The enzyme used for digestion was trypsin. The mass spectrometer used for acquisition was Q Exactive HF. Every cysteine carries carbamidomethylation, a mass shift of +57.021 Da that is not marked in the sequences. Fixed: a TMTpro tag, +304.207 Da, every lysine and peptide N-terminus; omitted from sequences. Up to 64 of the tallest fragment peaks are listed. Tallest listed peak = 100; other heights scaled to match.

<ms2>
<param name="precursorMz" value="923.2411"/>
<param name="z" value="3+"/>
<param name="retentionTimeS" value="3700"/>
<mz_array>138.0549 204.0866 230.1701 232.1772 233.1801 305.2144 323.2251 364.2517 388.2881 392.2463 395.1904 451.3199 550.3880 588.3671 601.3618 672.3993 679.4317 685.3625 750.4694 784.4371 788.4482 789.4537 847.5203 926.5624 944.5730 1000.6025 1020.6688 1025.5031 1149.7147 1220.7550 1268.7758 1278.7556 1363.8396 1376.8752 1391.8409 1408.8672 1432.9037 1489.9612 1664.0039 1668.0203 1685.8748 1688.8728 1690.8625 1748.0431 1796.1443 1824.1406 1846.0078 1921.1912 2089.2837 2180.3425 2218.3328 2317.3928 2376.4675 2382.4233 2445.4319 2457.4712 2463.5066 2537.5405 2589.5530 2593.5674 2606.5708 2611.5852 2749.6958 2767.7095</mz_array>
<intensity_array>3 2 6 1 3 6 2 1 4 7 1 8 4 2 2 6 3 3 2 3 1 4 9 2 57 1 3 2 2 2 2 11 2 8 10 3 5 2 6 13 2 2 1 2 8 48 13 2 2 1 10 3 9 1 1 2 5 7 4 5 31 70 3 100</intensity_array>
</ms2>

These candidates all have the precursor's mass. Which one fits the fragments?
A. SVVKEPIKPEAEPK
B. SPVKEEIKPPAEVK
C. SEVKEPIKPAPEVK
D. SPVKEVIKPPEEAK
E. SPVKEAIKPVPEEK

B.

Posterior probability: 0.99
Ions assigned:
whole tag	305.21
a1	364.25
b1	392.25
int PPAE	395.19
y1	451.32
y2	550.39
b3	588.37
y3	679.43
y4	750.47
y5	847.52
y6-H2O	926.56
y6	944.57
int PVKEEI	1000.60
b4	1020.67
b5	1149.71
b6	1278.76
a7	1363.84
y7	1376.88
b7	1391.84
y8	1489.96
y10	1748.04
a8	1796.14
b8	1824.14
b9	1921.19
b11	2089.28
y11	2180.34
b12	2218.33
b13	2317.39
y13	2376.47
p	2767.71